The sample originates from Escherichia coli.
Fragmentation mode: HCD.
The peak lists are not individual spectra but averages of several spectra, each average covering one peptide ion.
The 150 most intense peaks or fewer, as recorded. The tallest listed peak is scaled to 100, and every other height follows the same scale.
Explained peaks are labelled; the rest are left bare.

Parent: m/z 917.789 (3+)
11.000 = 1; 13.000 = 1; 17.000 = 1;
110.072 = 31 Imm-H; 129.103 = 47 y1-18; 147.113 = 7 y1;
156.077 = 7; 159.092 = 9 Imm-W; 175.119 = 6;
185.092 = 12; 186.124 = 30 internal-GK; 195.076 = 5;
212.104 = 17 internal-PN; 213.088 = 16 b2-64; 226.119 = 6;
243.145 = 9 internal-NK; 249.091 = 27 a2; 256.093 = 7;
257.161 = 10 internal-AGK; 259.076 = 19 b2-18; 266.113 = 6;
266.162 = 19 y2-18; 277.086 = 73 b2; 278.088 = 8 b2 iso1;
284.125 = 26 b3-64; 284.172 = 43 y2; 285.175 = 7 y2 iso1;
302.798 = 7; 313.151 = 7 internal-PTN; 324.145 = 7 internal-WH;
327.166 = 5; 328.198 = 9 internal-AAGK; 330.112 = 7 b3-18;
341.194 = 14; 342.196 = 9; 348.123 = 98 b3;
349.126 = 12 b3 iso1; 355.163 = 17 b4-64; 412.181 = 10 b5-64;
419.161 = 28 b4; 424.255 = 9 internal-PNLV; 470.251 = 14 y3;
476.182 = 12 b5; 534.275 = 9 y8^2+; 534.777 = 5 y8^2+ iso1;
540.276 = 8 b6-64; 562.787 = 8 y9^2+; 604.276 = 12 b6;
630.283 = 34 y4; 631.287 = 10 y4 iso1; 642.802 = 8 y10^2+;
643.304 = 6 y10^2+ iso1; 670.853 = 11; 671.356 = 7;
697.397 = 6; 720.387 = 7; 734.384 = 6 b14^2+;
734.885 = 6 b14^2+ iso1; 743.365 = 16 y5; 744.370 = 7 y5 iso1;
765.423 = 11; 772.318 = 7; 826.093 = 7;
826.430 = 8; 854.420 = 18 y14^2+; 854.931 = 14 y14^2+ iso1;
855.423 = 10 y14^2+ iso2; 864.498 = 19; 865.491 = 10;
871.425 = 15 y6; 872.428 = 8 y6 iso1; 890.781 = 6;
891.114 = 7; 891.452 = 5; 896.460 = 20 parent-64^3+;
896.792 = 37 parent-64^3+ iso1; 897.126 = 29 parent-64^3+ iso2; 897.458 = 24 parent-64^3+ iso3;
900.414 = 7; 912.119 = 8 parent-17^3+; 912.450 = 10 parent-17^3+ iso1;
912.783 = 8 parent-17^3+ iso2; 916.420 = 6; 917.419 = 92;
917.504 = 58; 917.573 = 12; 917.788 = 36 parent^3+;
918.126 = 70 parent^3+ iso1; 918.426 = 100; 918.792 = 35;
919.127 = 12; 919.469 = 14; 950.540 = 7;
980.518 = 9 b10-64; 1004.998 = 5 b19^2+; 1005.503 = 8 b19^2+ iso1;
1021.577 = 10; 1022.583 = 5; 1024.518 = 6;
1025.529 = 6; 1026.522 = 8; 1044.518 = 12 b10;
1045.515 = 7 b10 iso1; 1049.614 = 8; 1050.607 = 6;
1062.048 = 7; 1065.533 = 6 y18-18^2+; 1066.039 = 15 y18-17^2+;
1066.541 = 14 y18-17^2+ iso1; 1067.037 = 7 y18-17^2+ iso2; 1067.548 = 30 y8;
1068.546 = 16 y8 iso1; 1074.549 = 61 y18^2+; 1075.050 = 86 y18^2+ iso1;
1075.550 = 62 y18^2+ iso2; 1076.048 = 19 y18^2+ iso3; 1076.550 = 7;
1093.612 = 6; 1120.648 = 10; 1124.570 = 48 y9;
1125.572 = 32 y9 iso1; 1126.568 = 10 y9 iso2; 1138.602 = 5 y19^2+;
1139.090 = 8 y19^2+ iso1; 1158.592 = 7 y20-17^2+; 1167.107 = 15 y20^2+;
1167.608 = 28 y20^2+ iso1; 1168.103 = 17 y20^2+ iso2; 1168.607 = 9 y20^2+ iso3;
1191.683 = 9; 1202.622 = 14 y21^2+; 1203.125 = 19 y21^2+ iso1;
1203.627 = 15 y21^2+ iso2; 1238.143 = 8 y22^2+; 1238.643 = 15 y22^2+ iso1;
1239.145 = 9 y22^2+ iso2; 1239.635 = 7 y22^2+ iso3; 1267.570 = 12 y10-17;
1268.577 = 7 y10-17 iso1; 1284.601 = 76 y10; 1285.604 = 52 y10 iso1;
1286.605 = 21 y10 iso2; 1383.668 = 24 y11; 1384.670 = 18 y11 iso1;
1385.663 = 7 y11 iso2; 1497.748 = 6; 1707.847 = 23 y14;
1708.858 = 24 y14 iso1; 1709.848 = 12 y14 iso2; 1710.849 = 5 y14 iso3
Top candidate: M(+15.99)EAAGKPTNKPNLVC(+57.02)GPVQIC(+57.02)WHK (very strong)